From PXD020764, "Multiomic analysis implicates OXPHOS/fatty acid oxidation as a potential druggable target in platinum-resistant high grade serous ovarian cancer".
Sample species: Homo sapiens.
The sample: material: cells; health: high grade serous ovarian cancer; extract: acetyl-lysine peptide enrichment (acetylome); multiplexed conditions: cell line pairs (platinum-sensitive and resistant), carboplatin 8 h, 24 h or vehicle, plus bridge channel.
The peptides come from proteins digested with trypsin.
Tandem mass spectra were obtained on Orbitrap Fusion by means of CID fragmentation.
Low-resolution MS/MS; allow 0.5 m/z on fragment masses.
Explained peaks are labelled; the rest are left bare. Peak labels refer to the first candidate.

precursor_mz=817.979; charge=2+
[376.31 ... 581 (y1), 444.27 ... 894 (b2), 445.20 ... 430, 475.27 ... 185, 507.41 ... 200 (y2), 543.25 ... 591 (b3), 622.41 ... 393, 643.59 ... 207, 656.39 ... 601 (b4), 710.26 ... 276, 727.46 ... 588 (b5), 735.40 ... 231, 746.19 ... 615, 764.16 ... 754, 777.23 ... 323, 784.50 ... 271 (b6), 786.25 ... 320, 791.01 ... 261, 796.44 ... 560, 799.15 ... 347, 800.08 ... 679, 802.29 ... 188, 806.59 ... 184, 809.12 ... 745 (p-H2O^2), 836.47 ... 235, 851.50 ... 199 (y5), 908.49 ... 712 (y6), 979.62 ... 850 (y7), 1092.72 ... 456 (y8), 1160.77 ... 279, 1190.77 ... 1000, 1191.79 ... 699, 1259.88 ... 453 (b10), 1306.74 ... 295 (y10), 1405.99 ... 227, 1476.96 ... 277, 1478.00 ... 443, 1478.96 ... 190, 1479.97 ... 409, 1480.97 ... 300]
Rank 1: (tmt)-VDVIAGSSK(ac)MK(tmt)
Assignment confidence: 99%
Modified residues: a TMT 6/10/11-plex tag on the N-terminus, acetylation on K9 and a TMT 6/10/11-plex tag on K11
Formula: C66[13C]8H129N15[15N]2O21S
Matched intensity: 43%
Bond coverage: 8 of 10
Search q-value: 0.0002
Protein match: Bromodomain-containing protein 4 (BRD4, O60885)
Taxon: Homo sapiens
Precursor neutral mass: 1633.943 Da